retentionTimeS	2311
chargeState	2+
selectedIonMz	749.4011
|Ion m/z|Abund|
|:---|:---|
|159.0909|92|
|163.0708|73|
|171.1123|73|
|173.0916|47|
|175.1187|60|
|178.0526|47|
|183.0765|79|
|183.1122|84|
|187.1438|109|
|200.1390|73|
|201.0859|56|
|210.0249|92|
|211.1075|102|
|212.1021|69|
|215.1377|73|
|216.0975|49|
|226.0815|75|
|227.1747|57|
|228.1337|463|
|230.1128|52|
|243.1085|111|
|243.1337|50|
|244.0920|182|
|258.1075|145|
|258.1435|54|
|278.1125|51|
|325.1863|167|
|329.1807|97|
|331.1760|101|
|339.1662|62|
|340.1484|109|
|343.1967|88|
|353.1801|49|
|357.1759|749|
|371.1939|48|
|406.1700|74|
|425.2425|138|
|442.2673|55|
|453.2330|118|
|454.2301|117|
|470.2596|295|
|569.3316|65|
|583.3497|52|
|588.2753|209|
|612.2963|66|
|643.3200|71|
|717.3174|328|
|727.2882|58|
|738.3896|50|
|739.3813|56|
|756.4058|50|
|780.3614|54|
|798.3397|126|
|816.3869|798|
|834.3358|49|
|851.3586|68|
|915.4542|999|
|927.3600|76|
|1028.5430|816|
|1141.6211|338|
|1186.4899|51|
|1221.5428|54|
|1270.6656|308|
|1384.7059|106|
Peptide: INELLVVEYYSR [very strong, 99%]
Mods: none; Chemical formula: C69H108N16O21; Mass error: +0.1 ppm; Share of listed intensity explained: 69%; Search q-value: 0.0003; Protein match: Small ribosomal subunit protein uS4c (rps4, Q3C1H5); Position in protein: 188-199; Measured neutral mass: 1496.788 Da
Identified fragments: 175.12 y1 | 200.14 a2 | 211.11 b2-NH3 | 215.14 EL-CO internal | 216.10 NE-CO internal | 226.08 NE-H2O internal | 227.17 LL internal | 228.13 b2 | 243.13 EL internal | 244.09 NE internal | 329.18 a3 | 339.17 b3-H2O | 340.15 b3-NH3 | 357.18 b3 | 442.27 a4 | 453.23 b4-NH3 | 470.26 b4 | 588.28 y4 | 717.32 y5 | 816.39 y6 | 915.45 y7 | 1028.54 y8 | 1141.62 y9 | 1270.67 y10 | 1384.71 y11

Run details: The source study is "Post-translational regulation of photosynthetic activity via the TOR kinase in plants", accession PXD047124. This sample is of Nicotiana benthamiana origin. Proteins were digested with trypsin. Mass spectrometer: Q Exactive. Fragmentation method: HCD.